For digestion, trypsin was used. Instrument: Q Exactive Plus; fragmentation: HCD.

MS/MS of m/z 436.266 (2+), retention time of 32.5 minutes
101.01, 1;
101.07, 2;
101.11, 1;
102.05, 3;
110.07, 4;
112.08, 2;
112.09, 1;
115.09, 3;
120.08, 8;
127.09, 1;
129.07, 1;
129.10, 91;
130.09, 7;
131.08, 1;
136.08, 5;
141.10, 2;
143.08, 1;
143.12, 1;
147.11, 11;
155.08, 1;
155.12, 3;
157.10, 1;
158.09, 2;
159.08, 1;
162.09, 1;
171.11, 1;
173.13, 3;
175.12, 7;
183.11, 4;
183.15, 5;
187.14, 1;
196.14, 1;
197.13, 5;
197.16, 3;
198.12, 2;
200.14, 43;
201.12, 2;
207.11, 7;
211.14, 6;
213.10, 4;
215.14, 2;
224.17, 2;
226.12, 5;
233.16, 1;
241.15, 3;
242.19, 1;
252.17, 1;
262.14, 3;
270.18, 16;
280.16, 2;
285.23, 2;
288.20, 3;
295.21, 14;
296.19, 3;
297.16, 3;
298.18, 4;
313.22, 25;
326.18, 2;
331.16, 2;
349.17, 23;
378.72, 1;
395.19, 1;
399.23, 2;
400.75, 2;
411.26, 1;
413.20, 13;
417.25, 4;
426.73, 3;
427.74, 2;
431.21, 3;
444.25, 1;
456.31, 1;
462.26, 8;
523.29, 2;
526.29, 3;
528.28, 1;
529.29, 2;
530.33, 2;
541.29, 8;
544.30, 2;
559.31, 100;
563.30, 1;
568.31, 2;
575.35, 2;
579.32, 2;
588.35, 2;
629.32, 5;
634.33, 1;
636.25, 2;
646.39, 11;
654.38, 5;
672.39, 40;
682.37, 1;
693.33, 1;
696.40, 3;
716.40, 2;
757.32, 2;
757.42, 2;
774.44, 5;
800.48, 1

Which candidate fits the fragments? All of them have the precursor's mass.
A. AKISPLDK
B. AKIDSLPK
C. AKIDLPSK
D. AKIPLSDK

D; AKIPLSDK. How many b and y ions match? 9 for A, 8 for B, 8 for C and 11 for D.

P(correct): 99%
Peaks accounted for:
immonium K 101.11
y1-H2O 129.10
y1-NH3 130.09
y1 147.11
internal LS-CO 173.13
b2-NH3 183.11
internal IP-CO 183.15
b4-NH3++ 197.13
b2 200.14
internal LS 201.12
internal IP 211.14
internal KI 242.19
y2 262.14
y5++ 280.16
a3 285.23
b3-H2O 295.21
internal PLS 298.18
b3 313.22
y3-H2O 331.16
y3 349.17
y7++ 400.75
internal IPLS 411.26
internal PLSD 413.20
y4-H2O 444.25
y4 462.26
y5-H2O 541.29
y5 559.31
y6-H2O 654.38
y6 672.39
y7 800.48